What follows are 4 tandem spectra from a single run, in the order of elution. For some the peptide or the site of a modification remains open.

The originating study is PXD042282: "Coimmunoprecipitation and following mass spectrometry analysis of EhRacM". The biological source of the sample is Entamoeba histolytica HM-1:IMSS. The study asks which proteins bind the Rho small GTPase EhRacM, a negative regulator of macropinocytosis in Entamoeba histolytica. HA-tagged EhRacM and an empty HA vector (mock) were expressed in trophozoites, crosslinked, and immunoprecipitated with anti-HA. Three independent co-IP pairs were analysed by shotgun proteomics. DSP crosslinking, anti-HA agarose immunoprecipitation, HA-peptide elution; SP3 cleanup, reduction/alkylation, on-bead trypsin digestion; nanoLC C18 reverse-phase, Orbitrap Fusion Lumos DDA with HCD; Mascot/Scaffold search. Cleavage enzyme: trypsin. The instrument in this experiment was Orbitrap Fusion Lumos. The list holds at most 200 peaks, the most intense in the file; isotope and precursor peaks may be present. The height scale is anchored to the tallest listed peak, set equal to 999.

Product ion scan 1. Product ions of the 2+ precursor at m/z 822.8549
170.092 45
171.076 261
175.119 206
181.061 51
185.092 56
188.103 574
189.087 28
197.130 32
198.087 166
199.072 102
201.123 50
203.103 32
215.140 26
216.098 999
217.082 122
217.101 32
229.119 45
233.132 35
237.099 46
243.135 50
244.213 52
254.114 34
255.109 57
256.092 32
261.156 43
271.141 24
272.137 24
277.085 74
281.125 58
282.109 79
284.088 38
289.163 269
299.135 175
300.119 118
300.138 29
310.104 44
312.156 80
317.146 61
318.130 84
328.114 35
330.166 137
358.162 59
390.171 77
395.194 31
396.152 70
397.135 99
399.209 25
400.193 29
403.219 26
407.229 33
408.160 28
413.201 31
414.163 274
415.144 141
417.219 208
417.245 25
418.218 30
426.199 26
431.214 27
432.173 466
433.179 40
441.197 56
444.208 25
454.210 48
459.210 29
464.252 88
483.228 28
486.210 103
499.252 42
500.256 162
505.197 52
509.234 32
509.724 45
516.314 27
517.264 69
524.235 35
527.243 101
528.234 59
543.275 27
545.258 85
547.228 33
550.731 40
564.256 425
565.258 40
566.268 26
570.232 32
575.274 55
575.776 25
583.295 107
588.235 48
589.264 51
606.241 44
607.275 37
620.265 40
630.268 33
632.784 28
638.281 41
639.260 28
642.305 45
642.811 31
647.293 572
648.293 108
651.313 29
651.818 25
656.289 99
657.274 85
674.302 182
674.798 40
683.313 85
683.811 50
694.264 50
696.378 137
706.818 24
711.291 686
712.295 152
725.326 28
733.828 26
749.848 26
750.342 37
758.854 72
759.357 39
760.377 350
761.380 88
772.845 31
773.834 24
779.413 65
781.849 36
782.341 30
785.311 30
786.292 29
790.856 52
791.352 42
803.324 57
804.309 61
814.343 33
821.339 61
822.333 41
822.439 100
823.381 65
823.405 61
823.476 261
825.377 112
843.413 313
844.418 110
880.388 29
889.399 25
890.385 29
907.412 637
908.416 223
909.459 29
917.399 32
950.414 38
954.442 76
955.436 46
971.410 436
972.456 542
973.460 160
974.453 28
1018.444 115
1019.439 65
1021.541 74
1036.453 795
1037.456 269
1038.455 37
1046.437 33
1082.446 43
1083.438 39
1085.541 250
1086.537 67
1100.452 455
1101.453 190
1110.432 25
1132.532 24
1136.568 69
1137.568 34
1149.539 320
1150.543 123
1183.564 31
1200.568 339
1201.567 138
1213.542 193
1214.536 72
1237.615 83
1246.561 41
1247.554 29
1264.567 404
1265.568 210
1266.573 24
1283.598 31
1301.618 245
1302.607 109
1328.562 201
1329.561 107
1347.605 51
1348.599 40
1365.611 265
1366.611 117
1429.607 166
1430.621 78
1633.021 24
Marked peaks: 175.12 (y1+ +R) | 289.16 (y2+ +N) | 417.22 (y3+ +Q) | 564.26 (y4+ +M[Oxidation]) | 971.41 (y7+ +M[Dioxidation]IM) | 486.21 (y7++) | 1100.45 (y8+ +E) | 550.73 (y8++) | 1213.54 (y9+ +L) | 607.28 (y9++) | 1328.56 (y10+ +D) | 1429.61 (y11+ +T) | 216.10 (b2+ +NT) | 317.15 (b3+ +T) | 432.17 (b4+ +D) | 545.26 (b5+ +L) | 674.30 (b6+ +E) | 950.41 (b8+ +M[Dioxidation]I) | 272.14 (y2-NH3+) | 399.21 (y3-H2O+) | 400.19 (y3-NH3+) | 500.26 (y4-CH4SO+) | 547.23 (y4-NH3+) | 907.41 (y7-CH4SO+) | 454.21 (y7-CH4SO++) | 1036.45 (y8-CH4SO+) | 1082.45 (y8-H2O+) | 1149.54 (y9-CH4SO+) | 575.27 (y9-CH4SO++) | 1264.57 (y10-CH4SO+) | 1365.61 (y11-CH4SO+) | 198.09 (b2-H2O+) | 199.07 (b2-NH3+) | 299.14 (b3-H2O+) | 300.12 (b3-NH3+) | 414.16 (b4-H2O+) | 415.14 (b4-NH3+) | 527.24 (b5-H2O+) | 528.23 (b5-NH3+) | 656.29 (b6-H2O+) | 657.27 (b6-NH3+) | 188.10 (a2+) | 517.26 (a5+) | 790.86 (prec-CH4SO++) | 814.34 (prec-NH3++) | 185.09 (TT-H2O internal) | 189.09 (TD-CO internal) | 201.12 (DL-CO internal) | 203.10 (TT internal) | 215.14 (LE-CO internal) | 217.08 (TD internal) | 229.12 (DL internal) | 243.14 (LE internal) | 312.16 (TDL-H2O internal) | 318.13 (TTD internal) | 330.17 (TDL internal) | 358.16 (DLE internal) | 408.16 (M[Dioxidation]IM internal) | 431.21 (TTDL internal) | 459.21 (TDLE internal) | 217.10 (b2+ isotope) | 300.14 (b3-H2O+ isotope) | 433.18 (b4+ isotope) | 565.26 (y4+ isotope) | 575.78 (y9-CH4SO++ isotope) | 791.35 (prec-CH4SO++ isotope) | 908.42 (y7-CH4SO+ isotope) | 1037.46 (y8-CH4SO+ isotope) | 1038.46 (y8-CH4SO+ 2nd isotope) | 1101.45 (y8+ isotope) | 1150.54 (y9-CH4SO+ isotope) | 1214.54 (y9+ isotope) | 1265.57 (y10-CH4SO+ isotope) | 1266.57 (y10-CH4SO+ 2nd isotope) | 1329.56 (y10+ isotope) | 1366.61 (y11-CH4SO+ isotope) | 1430.62 (y11+ isotope)
Interpretation: NTTDLEM[Dioxidation]IMM[Oxidation]QNR - favoured or NTTDLEMIM[Dioxidation]M[Oxidation]QNR - outside chance
Too few site-determining ions to place the modification firmly.

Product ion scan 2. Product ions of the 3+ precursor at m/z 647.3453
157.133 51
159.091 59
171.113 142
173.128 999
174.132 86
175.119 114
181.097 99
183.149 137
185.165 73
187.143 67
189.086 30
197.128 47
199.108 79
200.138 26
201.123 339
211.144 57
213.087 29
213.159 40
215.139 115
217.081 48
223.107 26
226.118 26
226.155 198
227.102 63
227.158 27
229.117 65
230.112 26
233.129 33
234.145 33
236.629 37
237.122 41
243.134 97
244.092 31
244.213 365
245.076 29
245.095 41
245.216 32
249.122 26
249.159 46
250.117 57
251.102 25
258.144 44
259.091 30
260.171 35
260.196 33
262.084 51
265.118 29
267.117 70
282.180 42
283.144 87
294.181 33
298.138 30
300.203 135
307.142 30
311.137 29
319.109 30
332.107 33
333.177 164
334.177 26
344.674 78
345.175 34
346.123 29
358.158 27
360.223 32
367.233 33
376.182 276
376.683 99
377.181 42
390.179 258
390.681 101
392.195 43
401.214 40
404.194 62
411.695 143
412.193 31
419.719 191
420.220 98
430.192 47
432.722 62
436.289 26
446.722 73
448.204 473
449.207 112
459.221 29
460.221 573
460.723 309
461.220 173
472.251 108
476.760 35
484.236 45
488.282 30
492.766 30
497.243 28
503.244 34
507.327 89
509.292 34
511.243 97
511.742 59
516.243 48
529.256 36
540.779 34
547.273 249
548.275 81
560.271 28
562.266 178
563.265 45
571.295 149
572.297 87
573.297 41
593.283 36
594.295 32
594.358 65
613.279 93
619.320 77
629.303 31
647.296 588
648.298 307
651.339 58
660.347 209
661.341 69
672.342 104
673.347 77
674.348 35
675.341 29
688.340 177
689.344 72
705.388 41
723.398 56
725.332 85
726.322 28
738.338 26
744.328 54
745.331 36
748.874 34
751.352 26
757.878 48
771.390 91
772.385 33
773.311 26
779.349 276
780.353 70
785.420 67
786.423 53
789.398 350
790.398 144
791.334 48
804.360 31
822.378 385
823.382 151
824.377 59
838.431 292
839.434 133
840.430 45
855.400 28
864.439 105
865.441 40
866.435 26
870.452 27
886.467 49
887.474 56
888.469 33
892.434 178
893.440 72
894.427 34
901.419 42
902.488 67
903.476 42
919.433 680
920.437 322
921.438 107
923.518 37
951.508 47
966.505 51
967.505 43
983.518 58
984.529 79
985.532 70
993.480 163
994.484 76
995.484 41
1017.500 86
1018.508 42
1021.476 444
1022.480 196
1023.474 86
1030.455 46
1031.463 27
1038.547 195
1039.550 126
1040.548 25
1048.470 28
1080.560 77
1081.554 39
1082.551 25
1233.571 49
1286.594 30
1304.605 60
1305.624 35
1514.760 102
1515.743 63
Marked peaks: 333.18 (y3+ +GEK) | 448.20 (y4+ +N[Deamidated]) | 547.27 (y5+ +V) | 660.35 (y6+ +L) | 789.40 (y7+ +E) | 902.49 (y8+ +I) | 1017.50 (y9+ +D) | 1233.57 (y11+ +SE) | 1304.61 (y12+ +A) | 1514.76 (y14+ +PI) | 757.88 (y14++) | 870.45 (y16++ +PK) | 201.12 (b2+ +SI) | 923.52 (b9+) | 1038.55 (b10+ +D) | 258.14 (y2-H2O+) | 430.19 (y4-H2O+) | 529.26 (y5-H2O+) | 771.39 (y7-H2O+) | 1286.59 (y12-H2O+) | 748.87 (y14-H2O++) | 173.13 (a2+) | 282.18 (PIA internal) | 332.11 (SED internal) | 358.16 (EDI internal) | 436.29 (IPKP internal) | 507.33 (PKPIA internal) | 594.36 (PKPIAS internal) | 613.28 (PIASED internal) | 174.13 (a2+ isotope) | 334.18 (y3+ isotope) | 449.21 (y4+ isotope) | 548.28 (y5+ isotope) | 790.40 (y7+ isotope) | 1018.51 (y9+ isotope) | 1039.55 (b10+ isotope) | 1040.55 (b10+ 2nd isotope)
Interpretation: SIPKPIASEDIELVN[Deamidated]GEK - secure
Modified residues: deamidation on N15
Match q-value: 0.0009
Protein's organism: Entamoeba histolytica
Residues the ladder does not order: S1-I2, P3-K4, P5-I6, S8-E9, G16-K18

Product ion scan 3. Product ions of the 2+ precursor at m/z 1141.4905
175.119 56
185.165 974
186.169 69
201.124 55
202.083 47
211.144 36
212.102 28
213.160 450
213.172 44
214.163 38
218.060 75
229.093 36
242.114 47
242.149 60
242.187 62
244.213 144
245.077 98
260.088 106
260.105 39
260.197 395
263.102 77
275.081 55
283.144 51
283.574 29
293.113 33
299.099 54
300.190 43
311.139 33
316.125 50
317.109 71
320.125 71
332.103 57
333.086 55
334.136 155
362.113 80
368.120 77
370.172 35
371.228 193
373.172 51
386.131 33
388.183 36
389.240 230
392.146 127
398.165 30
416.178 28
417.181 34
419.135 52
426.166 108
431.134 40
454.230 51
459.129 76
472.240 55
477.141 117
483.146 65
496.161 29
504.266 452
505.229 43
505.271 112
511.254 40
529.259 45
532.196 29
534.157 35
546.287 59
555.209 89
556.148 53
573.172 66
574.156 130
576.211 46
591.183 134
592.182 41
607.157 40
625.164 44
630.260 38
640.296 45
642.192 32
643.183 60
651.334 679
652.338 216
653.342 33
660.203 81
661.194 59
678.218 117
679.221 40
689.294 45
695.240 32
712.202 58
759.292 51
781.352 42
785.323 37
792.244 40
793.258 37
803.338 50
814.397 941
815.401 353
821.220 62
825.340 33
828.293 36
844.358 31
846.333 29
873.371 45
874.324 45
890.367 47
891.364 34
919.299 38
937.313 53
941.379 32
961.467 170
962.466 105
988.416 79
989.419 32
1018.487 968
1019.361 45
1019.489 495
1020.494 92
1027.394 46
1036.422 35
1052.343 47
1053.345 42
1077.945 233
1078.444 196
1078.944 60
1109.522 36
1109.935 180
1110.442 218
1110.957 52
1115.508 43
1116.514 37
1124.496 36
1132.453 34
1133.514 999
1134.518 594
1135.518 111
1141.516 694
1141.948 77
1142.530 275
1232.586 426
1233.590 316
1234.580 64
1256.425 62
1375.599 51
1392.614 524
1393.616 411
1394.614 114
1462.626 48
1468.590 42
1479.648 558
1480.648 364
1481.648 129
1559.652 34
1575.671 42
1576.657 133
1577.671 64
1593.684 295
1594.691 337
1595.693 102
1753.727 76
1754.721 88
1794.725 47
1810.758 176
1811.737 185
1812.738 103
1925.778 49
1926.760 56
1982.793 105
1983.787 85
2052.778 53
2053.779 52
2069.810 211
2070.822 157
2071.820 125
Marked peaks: 260.20 (y2+ +IK) | 389.24 (y3+ +E) | 504.27 (y4+ +D) | 651.33 (y5+ +F) | 814.40 (y6+ +Y) | 961.47 (y7+ +F) | 1018.49 (y8+ +G) | 1133.51 (y9+ +D) | 1232.59 (y10+ +V) | 1392.61 (y11+ +C[Carbamidomethyl]) | 1479.65 (y12+ +S) | 1593.68 (y13+ +N) | 1753.73 (y14+ +C[Carbamidomethyl]) | 1925.78 (y16+ +N[Deamidated]G) | 1982.79 (y17+ +G) | 2069.81 (y18+ +S) | 213.16 (b2+ +VI) | 300.19 (b3+ +S) | 472.24 (b5+ +GN[Deamidated]) | 529.26 (b6+ +G) | 689.29 (b7+ +C[Carbamidomethyl]) | 803.34 (b8+ +N) | 890.37 (b9+ +S) | 1468.59 (b14+) | 242.19 (y2-H2O+) | 371.23 (y3-H2O+) | 1115.51 (y9-H2O+) | 1375.60 (y11-NH3+) | 1462.63 (y12-NH3+) | 1575.67 (y13-H2O+) | 1576.66 (y13-NH3+) | 2052.78 (y18-NH3+) | 454.23 (b5-H2O+) | 511.25 (b6-H2O+) | 785.32 (b8-H2O+) | 185.17 (a2+) | 201.12 (IS internal) | 202.08 (NS internal) | 218.06 (GC[Carbamidomethyl] internal) | 245.08 (DE internal) | 260.09 (SGN[Deamidated] internal) | 260.11 (C[Carbamidomethyl]V internal) | 263.10 (FD internal) | 275.08 (C[Carbamidomethyl]N internal) | 283.14 (FY-CO internal) | 311.14 (FY internal) | 317.11 (SGN[Deamidated]G internal) | 320.13 (DGF internal) | 332.10 (GC[Carbamidomethyl]N internal) | 333.09 (N[Deamidated]GC[Carbamidomethyl] internal) | 362.11 (C[Carbamidomethyl]NS internal) | 373.17 (ISGN[Deamidated] internal) | 392.15 (FDE internal) | 419.14 (GC[Carbamidomethyl]NS internal) | 426.17 (YFD internal) | 505.23 (FDEI internal) | 555.21 (YFDE internal) | 186.17 (a2+ isotope) | 214.16 (b2+ isotope) | 505.27 (y4+ isotope) | 652.34 (y5+ isotope) | 653.34 (y5+ 2nd isotope) | 815.40 (y6+ isotope) | 891.36 (b9+ isotope) | 962.47 (y7+ isotope) | 1019.49 (y8+ isotope) | 1020.49 (y8+ 2nd isotope) | 1116.51 (y9-H2O+ isotope) | 1134.52 (y9+ isotope) | 1135.52 (y9+ 2nd isotope) | 1233.59 (y10+ isotope) | 1393.62 (y11+ isotope) | 1394.61 (y11+ 2nd isotope) | 1480.65 (y12+ isotope) | 1481.65 (y12+ 2nd isotope) | 1577.67 (y13-NH3+ isotope) | 1594.69 (y13+ isotope) | 1595.69 (y13+ 2nd isotope) | 1754.72 (y14+ isotope) | 1983.79 (y17+ isotope) | 2053.78 (y18-NH3+ isotope) | 2070.82 (y18+ isotope) | 2071.82 (y18+ 2nd isotope)
Interpretation: VISGN[Deamidated]GC[Carbamidomethyl]NSC[Carbamidomethyl]VDGFYFDEIK - secure
Modified residues: deamidation on N5, carbamidomethylation on C7 and carbamidomethylation on C10
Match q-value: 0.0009
Protein's organism: Entamoeba histolytica
Residues the ladder does not order: V1-I2, I19-K20

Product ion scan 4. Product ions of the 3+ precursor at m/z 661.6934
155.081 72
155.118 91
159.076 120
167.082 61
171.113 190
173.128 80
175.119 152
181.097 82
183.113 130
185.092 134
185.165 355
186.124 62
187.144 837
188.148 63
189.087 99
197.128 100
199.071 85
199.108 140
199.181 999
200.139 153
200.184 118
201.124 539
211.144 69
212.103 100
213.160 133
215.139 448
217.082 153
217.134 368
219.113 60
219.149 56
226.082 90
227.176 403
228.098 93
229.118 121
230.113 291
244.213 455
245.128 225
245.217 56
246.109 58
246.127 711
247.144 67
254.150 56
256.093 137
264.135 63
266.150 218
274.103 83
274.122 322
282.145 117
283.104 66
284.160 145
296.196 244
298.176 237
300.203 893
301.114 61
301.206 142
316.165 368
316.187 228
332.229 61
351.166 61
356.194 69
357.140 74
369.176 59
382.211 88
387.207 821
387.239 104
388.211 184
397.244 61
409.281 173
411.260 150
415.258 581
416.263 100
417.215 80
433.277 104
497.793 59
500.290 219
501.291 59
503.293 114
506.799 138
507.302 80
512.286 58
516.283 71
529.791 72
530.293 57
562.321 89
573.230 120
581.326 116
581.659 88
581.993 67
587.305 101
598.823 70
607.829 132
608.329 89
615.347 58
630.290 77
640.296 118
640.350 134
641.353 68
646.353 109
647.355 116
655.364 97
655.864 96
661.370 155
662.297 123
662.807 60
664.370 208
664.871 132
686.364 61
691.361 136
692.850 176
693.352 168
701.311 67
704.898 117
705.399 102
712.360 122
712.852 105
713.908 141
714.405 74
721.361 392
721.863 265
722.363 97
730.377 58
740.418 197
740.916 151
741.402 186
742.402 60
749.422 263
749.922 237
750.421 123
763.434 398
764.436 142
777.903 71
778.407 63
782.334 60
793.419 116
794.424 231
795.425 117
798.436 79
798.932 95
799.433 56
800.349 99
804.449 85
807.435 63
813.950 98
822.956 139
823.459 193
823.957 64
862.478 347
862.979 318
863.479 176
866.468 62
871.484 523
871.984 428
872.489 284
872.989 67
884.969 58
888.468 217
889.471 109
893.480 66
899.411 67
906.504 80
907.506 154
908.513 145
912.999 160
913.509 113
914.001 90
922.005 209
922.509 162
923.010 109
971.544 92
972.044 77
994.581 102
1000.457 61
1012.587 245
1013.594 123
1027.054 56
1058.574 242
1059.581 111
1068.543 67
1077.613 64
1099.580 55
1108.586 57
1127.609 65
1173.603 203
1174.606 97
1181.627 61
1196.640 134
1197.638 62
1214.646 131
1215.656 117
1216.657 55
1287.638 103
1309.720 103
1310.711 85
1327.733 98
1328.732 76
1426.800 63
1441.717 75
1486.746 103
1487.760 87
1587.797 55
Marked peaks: 175.12 (y1+ +R) | 503.29 (y4+ +SLQ) | 640.35 (y5+ +H) | 741.40 (y6+ +T) | 888.47 (y7+ +F) | 1058.57 (y9+ +GI) | 529.79 (y9++) | 1173.60 (y10+ +N[Deamidated]) | 587.31 (y10++) | 1287.64 (y11+ +N) | 692.85 (y12++ +P) | 1441.72 (y13+ +G) | 721.36 (y13++) | 777.90 (y14++ +I) | 884.97 (y16++ +TL) | 215.14 (b2+ +TI) | 316.19 (b3+ +T) | 712.36 (y13-H2O++) | 712.85 (y13-NH3++) | 197.13 (b2-H2O+) | 298.18 (b3-H2O+) | 411.26 (b4-H2O+) | 187.14 (a2+) | 382.21 (IGPN internal) | 188.15 (a2+ isotope) | 530.29 (y9++ isotope) | 641.35 (y5+ isotope) | 693.35 (y12++ isotope) | 721.86 (y13++ isotope) | 722.36 (y13++ 2nd isotope) | 742.40 (y6+ isotope) | 778.41 (y14++ isotope) | 889.47 (y7+ isotope) | 1059.58 (y9+ isotope) | 1174.61 (y10+ isotope)
Interpretation: TITLIGPNN[Deamidated]GIFTHSLQR - secure
Modified residues: deamidation on N9
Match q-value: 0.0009
Protein's organism: Entamoeba histolytica
Residues the ladder does not order: T1-I2, G10-I11, S15-Q17